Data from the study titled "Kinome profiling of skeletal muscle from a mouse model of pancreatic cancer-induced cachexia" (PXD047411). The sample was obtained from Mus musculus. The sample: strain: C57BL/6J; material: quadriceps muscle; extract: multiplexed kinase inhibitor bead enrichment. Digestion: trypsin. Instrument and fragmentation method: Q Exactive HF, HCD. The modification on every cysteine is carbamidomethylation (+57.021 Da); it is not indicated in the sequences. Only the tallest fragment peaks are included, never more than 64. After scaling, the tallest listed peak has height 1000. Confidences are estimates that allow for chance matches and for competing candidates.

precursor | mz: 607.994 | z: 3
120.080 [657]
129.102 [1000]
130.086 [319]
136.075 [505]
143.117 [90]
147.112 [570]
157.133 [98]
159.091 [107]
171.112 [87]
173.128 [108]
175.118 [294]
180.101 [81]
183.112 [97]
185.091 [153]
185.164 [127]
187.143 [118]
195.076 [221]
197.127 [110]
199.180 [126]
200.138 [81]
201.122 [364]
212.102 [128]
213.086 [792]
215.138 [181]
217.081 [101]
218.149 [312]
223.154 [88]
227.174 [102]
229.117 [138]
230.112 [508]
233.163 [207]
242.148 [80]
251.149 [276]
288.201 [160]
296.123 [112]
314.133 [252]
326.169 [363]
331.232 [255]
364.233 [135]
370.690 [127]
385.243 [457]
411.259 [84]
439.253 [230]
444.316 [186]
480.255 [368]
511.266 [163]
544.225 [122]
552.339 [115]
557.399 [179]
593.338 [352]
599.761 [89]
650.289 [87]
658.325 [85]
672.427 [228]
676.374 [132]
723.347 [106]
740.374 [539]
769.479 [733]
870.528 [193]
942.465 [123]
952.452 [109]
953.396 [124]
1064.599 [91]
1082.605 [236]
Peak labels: 129.102 (y1-H2O), 213.086 (b2-NH3), 769.479 (y7), 147.112 (y1), 740.374 (b6), 230.112 (b2), 385.243 (y7^2+), 480.255 (b4), 201.122 (y2-NH3), 326.169 (b3-NH3), 593.338 (b5), 130.086 (y1-NH3), 218.149 (y2), 251.149 (internal-IH), 331.232 (y3), 314.133 (internal-PDT), 1082.605 (y10), 439.253 (internal-PDII), 672.427 (y6), 870.528 (y8), 444.316 (y4), 557.399 (y5), 511.266 (internal-IHIM[Oxidation]), 229.117 (internal-DI), 364.233 (internal-IHI), 676.374 (b6-CH4SO), 212.102 (b2-H2O), 370.690 (b6^2+), 199.180 (internal-II-CO), 552.339 (internal-PDIIL), 296.123 (internal-PDT-H2O), 952.452 (b8), 723.347 (b6-NH3), 227.174 (internal-II), 217.081 (internal-DT), 1064.599 (y10-H2O), 223.154 (internal-IH-CO), 200.138 (y2-H2O), 242.148 (internal-QI)
Best candidate: TQIHIM[Oxidation]PDTPDIILAK
Confidence: secure
PTMs: oxidation on M6
Calculated monoisotopic mass: 1820.9706 Da
Matched intensity: 72%
Bond coverage: 12 of 15
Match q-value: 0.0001
Source protein: Nebulin (Neb, A0A571BF58)
Protein positions: 2484-2499
Observed mass: 1820.960 Da
Order not shown by the fragments: T1-Q2, I3-H4, P7-D8